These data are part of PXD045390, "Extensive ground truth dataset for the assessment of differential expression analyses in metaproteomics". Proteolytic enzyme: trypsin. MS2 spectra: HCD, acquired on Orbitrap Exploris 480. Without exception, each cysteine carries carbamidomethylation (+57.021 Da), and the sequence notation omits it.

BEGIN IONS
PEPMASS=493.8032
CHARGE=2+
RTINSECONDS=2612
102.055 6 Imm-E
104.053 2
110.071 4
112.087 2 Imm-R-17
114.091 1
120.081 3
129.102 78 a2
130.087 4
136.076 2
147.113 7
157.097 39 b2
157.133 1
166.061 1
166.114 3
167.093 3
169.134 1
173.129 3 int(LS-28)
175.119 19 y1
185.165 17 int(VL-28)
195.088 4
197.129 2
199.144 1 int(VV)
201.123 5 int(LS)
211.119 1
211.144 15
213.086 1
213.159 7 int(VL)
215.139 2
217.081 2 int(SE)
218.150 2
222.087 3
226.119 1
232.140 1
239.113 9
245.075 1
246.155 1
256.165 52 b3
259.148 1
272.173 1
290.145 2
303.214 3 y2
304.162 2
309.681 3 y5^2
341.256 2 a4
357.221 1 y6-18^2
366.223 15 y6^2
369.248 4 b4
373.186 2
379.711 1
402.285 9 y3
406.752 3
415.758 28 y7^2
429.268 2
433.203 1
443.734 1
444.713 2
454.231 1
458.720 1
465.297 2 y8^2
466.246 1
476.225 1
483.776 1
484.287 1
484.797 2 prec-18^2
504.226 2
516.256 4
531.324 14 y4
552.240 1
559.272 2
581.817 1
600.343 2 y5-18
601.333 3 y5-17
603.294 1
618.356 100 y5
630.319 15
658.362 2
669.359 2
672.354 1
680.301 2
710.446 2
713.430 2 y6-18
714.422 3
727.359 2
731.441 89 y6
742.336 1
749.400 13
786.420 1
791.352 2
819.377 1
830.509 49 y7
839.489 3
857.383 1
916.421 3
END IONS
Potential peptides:
1. GVVLSEVKR (0.99)
Modified residues: none
Calculated mass: 985.5920 Da
Matched intensity: 77%
Precursor neutral mass: 985.592 Da